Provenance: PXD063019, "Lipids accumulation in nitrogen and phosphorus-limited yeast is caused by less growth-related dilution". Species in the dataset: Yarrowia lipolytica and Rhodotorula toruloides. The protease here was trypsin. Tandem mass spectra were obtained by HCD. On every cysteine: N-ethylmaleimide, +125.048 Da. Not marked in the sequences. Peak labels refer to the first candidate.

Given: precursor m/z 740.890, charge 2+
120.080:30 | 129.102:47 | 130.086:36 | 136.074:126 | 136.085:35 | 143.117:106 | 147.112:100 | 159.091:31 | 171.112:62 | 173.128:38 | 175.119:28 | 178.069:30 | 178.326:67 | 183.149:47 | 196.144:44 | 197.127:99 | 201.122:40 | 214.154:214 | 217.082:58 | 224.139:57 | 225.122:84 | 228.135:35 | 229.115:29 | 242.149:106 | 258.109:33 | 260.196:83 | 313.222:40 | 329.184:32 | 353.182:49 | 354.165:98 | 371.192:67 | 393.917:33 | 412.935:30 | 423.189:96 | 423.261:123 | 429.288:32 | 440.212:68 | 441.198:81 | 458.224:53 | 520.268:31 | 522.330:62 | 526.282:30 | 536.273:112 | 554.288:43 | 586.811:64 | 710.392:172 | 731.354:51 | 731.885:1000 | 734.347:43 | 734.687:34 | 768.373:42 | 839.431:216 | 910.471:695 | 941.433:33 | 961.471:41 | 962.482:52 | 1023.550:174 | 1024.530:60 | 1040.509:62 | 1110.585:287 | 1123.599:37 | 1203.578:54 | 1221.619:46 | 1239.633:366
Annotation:
y1: 147.112
y2: 260.196
y3: 423.261
y4: 522.330
y6: 710.392
y7: 839.431
y8: 910.471
y9: 1023.550
y10: 1110.585
y11: 1239.633
b2: 242.149
b3: 371.192
b4: 458.224
y1-H2O: 129.102
y1-NH3: 130.086
y11-H2O: 1221.619
b2-H2O: 224.139
b2-NH3: 225.122
b3-H2O: 353.182
b3-NH3: 354.165
b4-H2O: 440.212
b4-NH3: 441.198
b5-NH3: 554.288
b9-H2O: 941.433
b10-H2O: 1040.509
b11-H2O: 1203.578
a2: 214.154
prec-H2O++: 731.885
int SI-CO: 173.128
int SI: 201.122
int ES: 217.082
int AEG: 258.109
imm. Y: 136.074
ID: QLESIAEGMVYLK
ID confidence: 0.99
Modifications: none; Calculated mass: 1479.7643 Da; Cleavages seen: 10 of 12